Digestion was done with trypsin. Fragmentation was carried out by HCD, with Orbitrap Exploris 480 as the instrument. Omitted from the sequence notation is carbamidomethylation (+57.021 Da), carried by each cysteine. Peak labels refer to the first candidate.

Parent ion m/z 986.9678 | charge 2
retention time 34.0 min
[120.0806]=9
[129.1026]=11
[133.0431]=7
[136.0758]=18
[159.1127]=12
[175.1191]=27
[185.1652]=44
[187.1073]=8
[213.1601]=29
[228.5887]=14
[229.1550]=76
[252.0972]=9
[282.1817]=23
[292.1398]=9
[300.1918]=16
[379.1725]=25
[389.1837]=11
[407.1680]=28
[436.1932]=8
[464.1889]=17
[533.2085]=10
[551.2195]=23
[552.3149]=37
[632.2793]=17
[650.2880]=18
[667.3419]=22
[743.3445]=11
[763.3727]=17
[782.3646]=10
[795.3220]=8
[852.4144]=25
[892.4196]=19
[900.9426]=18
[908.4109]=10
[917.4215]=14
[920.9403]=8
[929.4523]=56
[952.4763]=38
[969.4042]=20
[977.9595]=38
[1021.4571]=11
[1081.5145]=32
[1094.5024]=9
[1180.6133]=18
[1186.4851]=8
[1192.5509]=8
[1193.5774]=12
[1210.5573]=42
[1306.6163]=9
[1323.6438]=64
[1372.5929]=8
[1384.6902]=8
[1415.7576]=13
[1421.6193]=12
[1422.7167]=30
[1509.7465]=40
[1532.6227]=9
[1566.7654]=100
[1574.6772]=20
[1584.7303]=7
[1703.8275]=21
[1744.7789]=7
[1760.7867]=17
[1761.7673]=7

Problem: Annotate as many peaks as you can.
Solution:
m/z 175.12: y1 +R
m/z 552.31: y4 +YLT
m/z 667.34: y5 +D
m/z 782.36: y6 +D
m/z 952.48: y8 +GL
m/z 1081.51: y9 +E
m/z 1210.56: y10 +E
m/z 1323.64: y11 +L
m/z 1422.72: y12 +V
m/z 1509.75: y13 +S
m/z 1566.77: y14 +G
m/z 1703.83: y15 +H
m/z 852.41: y15++
m/z 900.94: y16++ +P
m/z 929.45: y17++ +G
m/z 407.17: b4
m/z 464.19: b5 +G
m/z 551.22: b6 +S
m/z 650.29: b7 +V
m/z 763.37: b8 +L
m/z 892.42: b9 +E
m/z 1021.46: b10 +E
m/z 1421.62: b14
m/z 1192.55: y10-H2O
m/z 920.94: y17-NH3++
m/z 252.10: b3-H2O
m/z 533.21: b6-H2O
m/z 632.28: b7-H2O
m/z 379.17: a4
m/z 436.19: a5
m/z 977.96: precursor-H2O++
m/z 159.11: internal SV-CO
m/z 185.17: internal VL-CO
m/z 187.11: internal SV
m/z 213.16: internal VL
m/z 282.18: internal SVL-H2O
m/z 292.14: internal GPH
m/z 300.19: internal SVL
m/z 136.08: imm Y

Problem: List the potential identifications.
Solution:
1. DGPHGSVLEEGLDDYLTR, almost certain, 99%

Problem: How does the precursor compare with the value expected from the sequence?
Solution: The expected m/z is 986.9660, making the error +1.8 ppm.

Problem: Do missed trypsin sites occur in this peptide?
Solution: No site was missed.